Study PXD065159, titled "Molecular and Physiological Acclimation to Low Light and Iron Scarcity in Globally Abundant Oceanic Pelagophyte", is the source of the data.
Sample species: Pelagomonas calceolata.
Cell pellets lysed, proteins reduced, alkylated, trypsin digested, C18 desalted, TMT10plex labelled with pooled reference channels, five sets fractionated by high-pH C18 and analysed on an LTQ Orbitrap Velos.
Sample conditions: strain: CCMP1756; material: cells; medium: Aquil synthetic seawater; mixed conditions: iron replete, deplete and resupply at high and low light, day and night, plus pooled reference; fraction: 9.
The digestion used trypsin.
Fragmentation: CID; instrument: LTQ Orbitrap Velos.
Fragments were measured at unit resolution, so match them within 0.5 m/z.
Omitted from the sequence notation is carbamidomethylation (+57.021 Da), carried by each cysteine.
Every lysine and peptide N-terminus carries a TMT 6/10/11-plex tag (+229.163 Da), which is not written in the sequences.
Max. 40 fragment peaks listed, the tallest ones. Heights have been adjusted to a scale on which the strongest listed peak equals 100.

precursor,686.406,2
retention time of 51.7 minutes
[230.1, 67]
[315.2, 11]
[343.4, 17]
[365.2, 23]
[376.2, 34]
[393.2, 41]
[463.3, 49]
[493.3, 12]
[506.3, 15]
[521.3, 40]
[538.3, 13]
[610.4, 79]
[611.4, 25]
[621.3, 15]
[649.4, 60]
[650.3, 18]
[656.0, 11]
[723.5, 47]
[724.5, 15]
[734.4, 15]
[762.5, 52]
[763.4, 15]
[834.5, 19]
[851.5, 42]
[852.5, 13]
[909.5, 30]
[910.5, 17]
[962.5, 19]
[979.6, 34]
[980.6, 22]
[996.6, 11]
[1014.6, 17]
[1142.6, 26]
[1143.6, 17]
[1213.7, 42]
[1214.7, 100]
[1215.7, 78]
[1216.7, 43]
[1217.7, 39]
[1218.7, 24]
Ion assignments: [(376.2, "y1"), (463.3, "y2"), (610.4, "y3"), (723.5, "y4"), (851.5, "y5"), (979.6, "y6"), (393.2, "b1"), (521.3, "b2"), (649.4, "b3"), (762.5, "b4"), (909.5, "b5"), (996.6, "b6"), (834.5, "y5-NH3"), (962.5, "y6-NH3"), (365.2, "a1"), (493.3, "a2"), (621.3, "a3"), (734.4, "a4"), (611.4, "y3 iso1"), (650.3, "b3 iso1"), (724.5, "y4 iso1"), (763.4, "b4 iso1"), (852.5, "y5 iso1"), (910.5, "b5 iso1"), (980.6, "y6 iso1")]
Proposed sequence: YQQLFSK (0.99)
Modified residues: only the fixed ones
Molecular formula: C59[13C]8H104N12[15N]2O16
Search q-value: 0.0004
Protein match: Large ribosomal subunit protein uL18 C-terminal eukaryotes domain-containing protein (PECAL_2P09390, A0A8J2SCH1)
Location: 228-234
Precursor neutral mass: 1370.797 Da